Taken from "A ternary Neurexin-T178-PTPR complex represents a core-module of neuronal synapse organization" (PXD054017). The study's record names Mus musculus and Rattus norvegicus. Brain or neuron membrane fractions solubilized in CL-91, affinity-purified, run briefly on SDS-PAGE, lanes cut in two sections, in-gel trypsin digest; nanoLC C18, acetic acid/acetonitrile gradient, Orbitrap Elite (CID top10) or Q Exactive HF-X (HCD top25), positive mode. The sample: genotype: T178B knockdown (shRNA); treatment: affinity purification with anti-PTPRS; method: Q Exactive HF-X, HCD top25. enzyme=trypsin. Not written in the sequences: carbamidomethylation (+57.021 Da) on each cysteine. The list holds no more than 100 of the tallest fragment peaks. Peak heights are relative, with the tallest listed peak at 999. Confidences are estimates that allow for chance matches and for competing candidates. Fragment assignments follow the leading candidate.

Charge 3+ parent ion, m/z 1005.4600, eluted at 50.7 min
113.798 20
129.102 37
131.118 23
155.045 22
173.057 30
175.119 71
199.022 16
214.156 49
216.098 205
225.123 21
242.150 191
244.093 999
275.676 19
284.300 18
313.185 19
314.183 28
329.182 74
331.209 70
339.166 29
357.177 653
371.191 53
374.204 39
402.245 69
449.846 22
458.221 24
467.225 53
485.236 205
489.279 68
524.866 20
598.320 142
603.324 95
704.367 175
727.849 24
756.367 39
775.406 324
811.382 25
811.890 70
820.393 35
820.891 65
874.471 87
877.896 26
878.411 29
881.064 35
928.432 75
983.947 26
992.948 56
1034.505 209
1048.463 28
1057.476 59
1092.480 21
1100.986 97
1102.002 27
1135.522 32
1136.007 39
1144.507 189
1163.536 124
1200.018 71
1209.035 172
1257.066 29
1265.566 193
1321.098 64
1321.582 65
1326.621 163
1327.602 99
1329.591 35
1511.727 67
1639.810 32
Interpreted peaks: 175.12 y1+, 331.21 y3+, 402.25 y4+, 489.28 y5+, 603.32 y6+, 704.37 y7+, 775.41 y8+, 874.47 y9+, 1034.51 y10+, 1163.54 y11+, 1326.62 y12+, 727.85 y13++, 1511.73 y14+, 756.37 y14++, 820.39 y15++, 928.43 y17++, 992.95 y18++, 1057.48 y19++, 1100.99 y20++, 1144.51 y21++, 1209.04 y22++, 1265.57 y23++, 1329.59 y24++, 173.06 b2+, 244.09 b3+, 357.18 b4+, 485.24 b5+, 598.32 b6+, 314.18 y3-NH3+, 811.38 y15-H2O++, 811.89 y15-NH3++, 983.95 y18-H2O++, 1048.46 y19-H2O++, 1092.48 y20-NH3++, 1136.01 y21-NH3++, 1200.02 y22-H2O++, 1257.07 y23-NH3++, 1321.10 y24-NH3++, 155.05 b2-H2O+, 339.17 b4-H2O+, 467.23 b5-H2O+, 216.10 a3+, 329.18 a4+, 214.16 internal-LQ-CO, 242.15 internal-LQ, 313.19 internal-ALQ, 371.19 internal-QIE, 458.22 internal-QIES, 820.89 y15++ M+1
Candidates, best first: {"(+27.99)-SGALQIESSEETDQGKYECVATNSAGVR": "highly likely"}
Mods: formylation on the N-terminus; Elemental formula: C122H196N36O51S; Monoisotopic mass: 3013.3571 Da; Error: +0.4 ppm; Explained intensity: 91%; Bonds covered: 24 of 27; Precursor neutral mass: 3013.358 Da; Stretches of unproven order: S1-G2, T12-D13, G26-V27